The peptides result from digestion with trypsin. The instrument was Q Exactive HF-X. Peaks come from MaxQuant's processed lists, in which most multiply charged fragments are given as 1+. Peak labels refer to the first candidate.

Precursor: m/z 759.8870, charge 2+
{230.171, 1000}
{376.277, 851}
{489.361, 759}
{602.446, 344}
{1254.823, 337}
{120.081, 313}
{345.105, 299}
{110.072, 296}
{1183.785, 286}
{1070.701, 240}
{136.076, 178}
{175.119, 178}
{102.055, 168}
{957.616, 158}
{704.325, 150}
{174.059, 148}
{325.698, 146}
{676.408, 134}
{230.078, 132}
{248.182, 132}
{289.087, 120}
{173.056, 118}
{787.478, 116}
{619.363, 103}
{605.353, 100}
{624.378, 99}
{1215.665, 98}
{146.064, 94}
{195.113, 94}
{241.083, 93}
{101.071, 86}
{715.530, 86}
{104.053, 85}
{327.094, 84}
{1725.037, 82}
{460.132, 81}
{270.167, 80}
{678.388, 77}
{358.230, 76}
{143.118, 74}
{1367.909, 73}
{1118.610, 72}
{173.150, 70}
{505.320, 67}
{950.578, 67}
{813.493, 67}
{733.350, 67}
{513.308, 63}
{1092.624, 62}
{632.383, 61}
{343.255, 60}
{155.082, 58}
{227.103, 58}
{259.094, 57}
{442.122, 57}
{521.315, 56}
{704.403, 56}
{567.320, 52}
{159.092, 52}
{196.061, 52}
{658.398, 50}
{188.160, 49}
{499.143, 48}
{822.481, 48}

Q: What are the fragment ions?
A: {"y1": 376.277, "y2": 489.361, "y3": 602.446, "y4": 715.530, "b1": 174.059, "b2": 289.087, "a1": 146.064, "int(DGG)": 230.078, "int(DGGD)": 345.105, "immonium M": 104.053, "whole tag": 230.171}

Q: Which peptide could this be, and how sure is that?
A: [Acetyl]-MDGGDDGNLIIK[TMT6plex] [confident, 99%]